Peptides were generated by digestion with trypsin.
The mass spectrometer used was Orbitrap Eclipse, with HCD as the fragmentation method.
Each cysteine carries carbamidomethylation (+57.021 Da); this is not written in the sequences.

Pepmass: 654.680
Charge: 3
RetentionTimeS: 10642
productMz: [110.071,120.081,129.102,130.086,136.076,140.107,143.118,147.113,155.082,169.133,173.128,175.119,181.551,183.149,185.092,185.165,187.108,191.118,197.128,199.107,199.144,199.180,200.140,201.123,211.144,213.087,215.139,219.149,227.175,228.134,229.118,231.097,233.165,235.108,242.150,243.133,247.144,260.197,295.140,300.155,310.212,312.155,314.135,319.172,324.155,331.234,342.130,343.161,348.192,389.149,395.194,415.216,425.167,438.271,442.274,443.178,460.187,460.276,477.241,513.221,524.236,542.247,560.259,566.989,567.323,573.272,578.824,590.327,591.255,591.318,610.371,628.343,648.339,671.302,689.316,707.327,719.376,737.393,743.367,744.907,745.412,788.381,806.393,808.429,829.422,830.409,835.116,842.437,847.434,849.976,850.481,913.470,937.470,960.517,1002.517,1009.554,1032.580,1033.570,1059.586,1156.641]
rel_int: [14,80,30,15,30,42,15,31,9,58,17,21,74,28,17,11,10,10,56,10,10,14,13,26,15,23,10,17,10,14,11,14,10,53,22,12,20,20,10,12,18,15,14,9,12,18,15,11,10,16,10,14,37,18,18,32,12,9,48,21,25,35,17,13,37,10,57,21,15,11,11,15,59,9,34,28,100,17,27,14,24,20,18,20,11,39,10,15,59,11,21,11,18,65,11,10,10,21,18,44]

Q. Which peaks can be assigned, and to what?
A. 120.081: Imm-F; 129.102: y1-H2O; 130.086: y1-NH3; 147.113: y1; 169.133: internal VP-CO; 173.128: internal TV-CO; 197.128: internal VP; 201.123: internal TV; 213.087: b2-H2O; 219.149: internal VF-CO; 231.097: b2; 242.150: internal IQ; 247.144: internal VF; 260.197: y2; 310.212: internal PVI; 331.234: y3; 342.130: b3-H2O; 348.192: internal TVF; 389.149: internal AGME; 415.216: y8-H2O++; 438.271: internal PVIQ; 443.178: b4-H2O; 460.276: y4; 542.247: b5-H2O; 560.259: b5; 578.824: y11++; 591.318: y5; 648.339: y6; 689.316: b6-H2O; 707.327: b6; 719.376: y7; 788.381: b7-H2O; 806.393: b7; 829.422: y8-H2O; 830.409: y8-NH3; 847.434: y8; 960.517: y9; 1002.517: b9; 1059.586: y10; 1156.641: y11

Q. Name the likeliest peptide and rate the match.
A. ETETVFVPVIQAGMEALK
Confidence in the match: 0.99

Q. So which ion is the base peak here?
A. That's y7 at m/z 719.376, in other words the last 7 residues (AGMEALK), charge 1+.

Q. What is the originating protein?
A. Protein transport protein Sec24C (SEC24C, P53992, Homo sapiens), residues 614 to 631.